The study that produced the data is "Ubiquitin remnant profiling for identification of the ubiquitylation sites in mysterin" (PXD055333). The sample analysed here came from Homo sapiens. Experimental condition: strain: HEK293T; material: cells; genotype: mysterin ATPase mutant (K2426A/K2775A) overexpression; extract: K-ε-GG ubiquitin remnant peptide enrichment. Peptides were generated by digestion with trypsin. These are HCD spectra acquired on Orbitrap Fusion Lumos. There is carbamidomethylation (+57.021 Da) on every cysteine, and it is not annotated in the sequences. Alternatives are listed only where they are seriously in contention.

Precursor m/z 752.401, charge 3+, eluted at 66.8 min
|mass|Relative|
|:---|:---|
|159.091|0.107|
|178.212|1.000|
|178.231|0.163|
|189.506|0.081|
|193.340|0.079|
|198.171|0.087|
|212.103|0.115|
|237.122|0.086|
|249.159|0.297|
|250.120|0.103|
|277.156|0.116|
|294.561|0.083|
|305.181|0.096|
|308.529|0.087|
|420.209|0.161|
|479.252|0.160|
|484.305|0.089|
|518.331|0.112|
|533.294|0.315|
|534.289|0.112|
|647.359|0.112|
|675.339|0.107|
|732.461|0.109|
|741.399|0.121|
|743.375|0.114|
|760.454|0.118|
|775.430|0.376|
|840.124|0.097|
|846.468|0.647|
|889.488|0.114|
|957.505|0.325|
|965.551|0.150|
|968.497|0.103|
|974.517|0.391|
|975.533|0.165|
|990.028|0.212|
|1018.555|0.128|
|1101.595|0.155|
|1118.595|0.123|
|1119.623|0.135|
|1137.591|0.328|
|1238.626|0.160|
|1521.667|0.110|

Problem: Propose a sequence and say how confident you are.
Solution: LYKLELEQTYQAK(+114.04)LDSAK, 0.99

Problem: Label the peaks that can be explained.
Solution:
249.159	a2
277.156	b2
305.181	y3
420.209	y4
479.252	y8-NH3^2
518.331	b4
533.294	y5
534.289	internal-YKLE
675.339	y11-NH3^2
732.461	a6
760.454	b6
775.430	y6
846.468	y7
889.488	b7
957.505	y8-NH3
974.517	y8
990.028	y16^2
1101.595	b9-NH3
1118.595	b9
1137.591	y9
1238.626	y10

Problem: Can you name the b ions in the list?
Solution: b2, b4, b6, b7 and b9.

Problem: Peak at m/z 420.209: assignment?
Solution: Ion: y4. m/z: 420.209. Corresponds to the last 4 residues (DSAK), charge 1+.

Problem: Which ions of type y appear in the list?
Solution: y3, y4, y5, y6, y7, y8, y9, y10 and y16.

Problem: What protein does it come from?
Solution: Lamin-B2 (LMNB2, Q03252), residues 273 to 290.